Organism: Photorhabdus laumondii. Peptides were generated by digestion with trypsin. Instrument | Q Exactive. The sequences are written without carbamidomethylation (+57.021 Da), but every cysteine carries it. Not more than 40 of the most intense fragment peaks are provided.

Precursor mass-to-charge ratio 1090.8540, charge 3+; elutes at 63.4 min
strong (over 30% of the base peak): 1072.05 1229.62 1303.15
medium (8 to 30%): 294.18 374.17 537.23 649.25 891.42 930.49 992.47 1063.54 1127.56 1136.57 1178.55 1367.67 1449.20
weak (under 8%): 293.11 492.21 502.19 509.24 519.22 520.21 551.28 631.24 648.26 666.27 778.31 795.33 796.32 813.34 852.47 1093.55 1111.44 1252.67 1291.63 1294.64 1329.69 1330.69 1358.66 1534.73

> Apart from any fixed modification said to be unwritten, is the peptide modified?
The answer is no.

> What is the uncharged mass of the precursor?
In daltons, 3269.540, from (m/z − 1.00728) × 3.

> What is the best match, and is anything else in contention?
TTGNYEFWEPGETRPTILWTPNEQEFK
Estimated confidence: 0.99
Alternative assignments: none found

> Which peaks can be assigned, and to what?
293.11 is int(YE), 294.18 is y(2), 374.17 is b(4), 509.24 is a(5), 519.22 is b(5)-H2O, 520.21 is b(5)-NH3, 537.23 is b(5), 551.28 is y(4), 648.26 is b(6)-H2O, 649.25 is b(6)-NH3, 666.27 is b(6), 795.33 is b(7)-H2O, 796.32 is b(7)-NH3, 813.34 is b(7), 891.42 is y(7), 930.49 is y(15)(2+), 992.47 is y(8), 1063.54 is y(18)-NH3(2+), 1072.05 is y(18)(2+), 1111.44 is b(9)-NH3, 1127.56 is y(19)-H2O(2+), 1136.57 is y(19)(2+), 1178.55 is y(9), 1229.62 is y(20)(2+), 1291.63 is y(10), 1303.15 is y(21)(2+), 1358.66 is y(22)-H2O(2+), 1367.67 is y(22)(2+), 1449.20 is y(23)(2+), 1534.73 is y(25)(2+)

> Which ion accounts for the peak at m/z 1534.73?
The peak at m/z 1534.73 is the ion y(25)(2+), which here means the last 25 residues (GNYEFWEPGETRPTILWTPNEQEFK), charge 2+.

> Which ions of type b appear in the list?
b4, b5, b6 and b7.